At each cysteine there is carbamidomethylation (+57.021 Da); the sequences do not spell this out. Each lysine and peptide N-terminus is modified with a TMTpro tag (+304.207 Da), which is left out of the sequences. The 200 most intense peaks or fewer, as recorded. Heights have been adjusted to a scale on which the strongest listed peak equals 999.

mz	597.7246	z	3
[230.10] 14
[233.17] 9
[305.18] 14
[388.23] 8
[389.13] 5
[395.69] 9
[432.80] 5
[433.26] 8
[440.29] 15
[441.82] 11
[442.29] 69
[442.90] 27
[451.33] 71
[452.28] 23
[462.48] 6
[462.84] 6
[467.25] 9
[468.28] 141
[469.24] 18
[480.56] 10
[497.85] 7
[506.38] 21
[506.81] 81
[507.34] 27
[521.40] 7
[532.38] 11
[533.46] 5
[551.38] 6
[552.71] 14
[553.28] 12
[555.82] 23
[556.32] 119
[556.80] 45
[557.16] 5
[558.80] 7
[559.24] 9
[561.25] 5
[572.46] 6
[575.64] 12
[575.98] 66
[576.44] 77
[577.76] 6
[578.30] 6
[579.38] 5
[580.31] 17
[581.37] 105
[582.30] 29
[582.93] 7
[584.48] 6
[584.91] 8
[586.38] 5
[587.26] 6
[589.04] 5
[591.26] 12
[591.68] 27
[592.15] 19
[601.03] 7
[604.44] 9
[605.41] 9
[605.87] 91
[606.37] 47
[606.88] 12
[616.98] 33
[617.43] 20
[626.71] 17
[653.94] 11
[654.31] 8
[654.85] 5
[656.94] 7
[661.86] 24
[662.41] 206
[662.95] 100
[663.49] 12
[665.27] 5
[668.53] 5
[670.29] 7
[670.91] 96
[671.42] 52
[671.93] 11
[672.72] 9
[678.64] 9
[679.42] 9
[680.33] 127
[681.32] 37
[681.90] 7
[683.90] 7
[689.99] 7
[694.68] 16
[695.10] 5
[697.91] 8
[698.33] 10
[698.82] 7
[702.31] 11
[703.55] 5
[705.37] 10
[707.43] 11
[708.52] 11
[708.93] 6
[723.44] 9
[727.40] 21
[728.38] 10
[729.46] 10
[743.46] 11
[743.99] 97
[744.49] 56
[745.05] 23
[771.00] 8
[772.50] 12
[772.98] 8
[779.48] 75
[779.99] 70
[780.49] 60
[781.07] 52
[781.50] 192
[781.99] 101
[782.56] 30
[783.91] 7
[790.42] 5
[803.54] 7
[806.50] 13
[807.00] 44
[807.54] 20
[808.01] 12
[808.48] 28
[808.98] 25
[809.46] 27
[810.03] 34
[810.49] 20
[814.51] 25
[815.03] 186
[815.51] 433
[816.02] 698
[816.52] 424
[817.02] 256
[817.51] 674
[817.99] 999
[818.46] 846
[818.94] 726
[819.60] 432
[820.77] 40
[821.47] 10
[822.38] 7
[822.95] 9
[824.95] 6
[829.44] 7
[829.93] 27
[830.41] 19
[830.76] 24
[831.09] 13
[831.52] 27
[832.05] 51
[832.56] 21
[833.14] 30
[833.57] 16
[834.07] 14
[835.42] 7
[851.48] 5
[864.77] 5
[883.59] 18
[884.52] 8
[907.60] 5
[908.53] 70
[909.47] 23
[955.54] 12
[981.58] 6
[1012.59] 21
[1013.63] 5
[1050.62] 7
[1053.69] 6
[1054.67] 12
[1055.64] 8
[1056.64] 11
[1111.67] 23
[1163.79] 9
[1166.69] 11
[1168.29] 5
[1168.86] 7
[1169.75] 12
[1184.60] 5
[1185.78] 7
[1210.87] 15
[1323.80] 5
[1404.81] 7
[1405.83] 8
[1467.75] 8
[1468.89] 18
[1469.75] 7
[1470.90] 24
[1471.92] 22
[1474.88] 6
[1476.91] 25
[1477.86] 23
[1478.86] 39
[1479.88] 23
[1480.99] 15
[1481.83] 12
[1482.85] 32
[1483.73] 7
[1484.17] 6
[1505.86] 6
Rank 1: YIVVEKK (prob. 0.90)
PTMs: only the fixed ones | Molecular formula: C66[13C]21H146N12[15N]6O20 | Mass error: +1.8 ppm | Neutral mass: 1790.152 Da
Peaks accounted for:
451.33 y1
452.28 y1 13C
468.28 b1
469.24 b1 13C
506.81 y3^2
556.32 y4^2
581.37 b2
582.30 b2 13C
605.87 y5^2
662.95 y6^2
670.91 b6^2
680.33 b3
681.32 b3 13C
779.48 b4
908.53 b5
909.47 b5 13C
1012.59 y3
1013.63 y3 13C
1111.67 y4

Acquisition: The sample analysed here came from Macaca mulatta. Proteolysis was carried out with trypsin. The mass spectrometer used for acquisition was Orbitrap Fusion. Fragment tolerance: 0.5 m/z.